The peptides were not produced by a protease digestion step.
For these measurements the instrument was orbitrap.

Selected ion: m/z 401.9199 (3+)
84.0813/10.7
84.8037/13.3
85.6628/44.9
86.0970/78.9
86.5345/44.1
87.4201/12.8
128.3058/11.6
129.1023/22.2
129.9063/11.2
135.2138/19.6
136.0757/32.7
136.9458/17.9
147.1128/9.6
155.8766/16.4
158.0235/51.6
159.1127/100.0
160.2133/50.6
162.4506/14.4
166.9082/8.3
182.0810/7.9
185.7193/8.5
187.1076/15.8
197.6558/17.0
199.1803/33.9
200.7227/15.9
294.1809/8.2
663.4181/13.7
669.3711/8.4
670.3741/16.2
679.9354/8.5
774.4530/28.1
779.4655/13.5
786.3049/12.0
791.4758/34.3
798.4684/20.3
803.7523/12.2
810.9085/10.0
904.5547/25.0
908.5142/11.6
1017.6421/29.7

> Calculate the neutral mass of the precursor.
1202.738 Da, found by subtracting 1.00728 from the m/z and multiplying the difference by 3.

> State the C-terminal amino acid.
Lysine (K).

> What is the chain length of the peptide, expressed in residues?
10 amino acid residues.

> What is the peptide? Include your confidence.
SVLIQKQIFK
Posterior probability: 99%

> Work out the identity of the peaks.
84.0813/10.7 imm(K-NH3)
84.8037/13.3 ?
85.6628/44.9 ?
86.0970/78.9 imm(L/I)
86.5345/44.1 ?
87.4201/12.8 ?
128.3058/11.6 ?
129.1023/22.2 y1-H2O
129.9063/11.2 ?
135.2138/19.6 ?
136.0757/32.7 ?
136.9458/17.9 ?
147.1128/9.6 y1
155.8766/16.4 ?
158.0235/51.6 ?
159.1127/100.0 a2
160.2133/50.6 ?
162.4506/14.4 ?
166.9082/8.3 ?
182.0810/7.9 ?
185.7193/8.5 ?
187.1076/15.8 b2
197.6558/17.0 ?
199.1803/33.9 ?
200.7227/15.9 ?
294.1809/8.2 y2
663.4181/13.7 y5
669.3711/8.4 ?
670.3741/16.2 ?
679.9354/8.5 ?
774.4530/28.1 y6-NH3
779.4655/13.5 ?
786.3049/12.0 ?
791.4758/34.3 y6
798.4684/20.3 ?
803.7523/12.2 ?
810.9085/10.0 ?
904.5547/25.0 y7
908.5142/11.6 ?
1017.6421/29.7 y8

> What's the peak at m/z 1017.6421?
The ion at m/z 1017.6421 is y8, corresponding to the last 8 residues (LIQKQIFK), charge 1+.